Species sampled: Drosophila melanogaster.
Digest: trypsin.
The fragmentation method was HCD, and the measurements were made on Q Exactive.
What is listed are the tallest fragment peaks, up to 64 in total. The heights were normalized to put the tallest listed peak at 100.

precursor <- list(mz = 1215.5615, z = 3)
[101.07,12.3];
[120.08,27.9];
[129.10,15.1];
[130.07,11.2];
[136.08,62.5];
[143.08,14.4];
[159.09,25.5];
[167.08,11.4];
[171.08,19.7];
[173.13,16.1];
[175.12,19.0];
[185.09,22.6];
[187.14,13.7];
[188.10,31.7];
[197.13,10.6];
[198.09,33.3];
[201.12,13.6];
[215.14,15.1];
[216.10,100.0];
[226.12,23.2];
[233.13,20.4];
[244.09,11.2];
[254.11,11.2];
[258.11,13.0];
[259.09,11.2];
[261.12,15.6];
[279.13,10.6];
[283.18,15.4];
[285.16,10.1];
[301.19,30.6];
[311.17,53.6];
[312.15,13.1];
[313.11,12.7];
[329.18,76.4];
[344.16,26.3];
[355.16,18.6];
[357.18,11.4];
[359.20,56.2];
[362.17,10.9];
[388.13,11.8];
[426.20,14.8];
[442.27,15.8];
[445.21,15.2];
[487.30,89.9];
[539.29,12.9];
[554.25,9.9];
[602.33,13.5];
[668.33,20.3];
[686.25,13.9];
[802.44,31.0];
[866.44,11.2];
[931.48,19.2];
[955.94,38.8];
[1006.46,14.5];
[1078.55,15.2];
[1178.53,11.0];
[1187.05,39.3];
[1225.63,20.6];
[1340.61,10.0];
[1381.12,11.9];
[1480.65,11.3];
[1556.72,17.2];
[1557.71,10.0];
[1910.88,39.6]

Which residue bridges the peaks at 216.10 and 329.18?
Observed 113.08, residue mass 113.08, matched to leucine or isoleucine (L/I).

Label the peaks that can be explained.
{"y1 +R": 175.12, "y3 +PS": 359.20, "y4 +K": 487.30, "y5 +D": 602.33, "y7 +SL": 802.44, "y8 +E": 931.48, "y9 +F": 1078.55, "y10 +F": 1225.63, "y13 +SED": 1556.72, "y16 +PQE": 1910.88, "y16 2+": 955.94, "y17 2+ +T": 1006.46, "y20 2+ +PYT": 1187.05, "b2 +NT": 216.10, "b3 +L": 329.18, "b4 +L": 442.27, "y20-NH3 2+": 1178.53, "b2-H2O": 198.09, "b3-H2O": 311.17, "b5-H2O": 539.29, "b7-NH3": 668.33, "a2": 188.10, "a3": 301.19, "PS-H2O internal": 167.08, "SI-CO internal": 173.13, "PS internal": 185.09, "TL-CO internal": 187.14, "TL-H2O internal": 197.13, "SI internal": 201.12, "TL internal": 215.14, "PQ internal": 226.12, "PY-CO internal": 233.13, "DGA internal": 244.09, "QE internal": 258.11, "EE internal": 259.09, "PY internal": 261.12, "PYT-H2O internal": 344.16, "PQE internal": 355.16, "LDGA internal": 357.18, "PYT internal": 362.17, "EEE internal": 388.13, "immonium Q": 101.07, "immonium F": 120.08, "immonium Y": 136.08}

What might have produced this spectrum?
NTLLDGASIEEEPYTTPQESEDFFESLDKPSR (99%)